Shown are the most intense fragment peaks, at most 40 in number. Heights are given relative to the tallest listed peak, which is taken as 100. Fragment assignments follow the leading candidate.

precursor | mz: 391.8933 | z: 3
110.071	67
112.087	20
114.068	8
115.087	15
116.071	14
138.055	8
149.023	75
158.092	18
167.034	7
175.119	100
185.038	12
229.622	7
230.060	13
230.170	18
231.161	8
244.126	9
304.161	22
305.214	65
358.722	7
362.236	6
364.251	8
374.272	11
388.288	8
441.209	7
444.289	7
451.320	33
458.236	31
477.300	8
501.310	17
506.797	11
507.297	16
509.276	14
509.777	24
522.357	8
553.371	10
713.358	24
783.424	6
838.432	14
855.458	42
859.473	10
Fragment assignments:
112.087,R-NH3 immonium
158.092,y1-NH3
175.119,y1
229.622,y4^2
231.161,b1^2
305.214,whole tag
358.722,b4^2
441.209,y4-NH3
458.236,y4
501.310,b2-NH3
713.358,y7
Top hit: (+304.21)-RGPTPADR
P(correct): 0.90
Modified residues: a TMTpro tag on the N-terminus | Mass error: -0.5 ppm | Explained intensity: 38% | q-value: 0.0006 | Source protein: Centrosomal protein of 170 kDa protein B (CEP170B, Q9Y4F5) | Protein positions: 436-443 | Organism: Homo sapiens | Precursor neutral mass: 1172.658 Da | Residues the ladder does not order: G2-T4, P5-D7

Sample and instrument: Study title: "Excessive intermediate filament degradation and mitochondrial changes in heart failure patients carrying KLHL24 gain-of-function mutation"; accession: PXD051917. Source organism: Homo sapiens. Proteolytic enzyme: trypsin. Which instrument and fragmentation? Orbitrap Exploris 480 and HCD.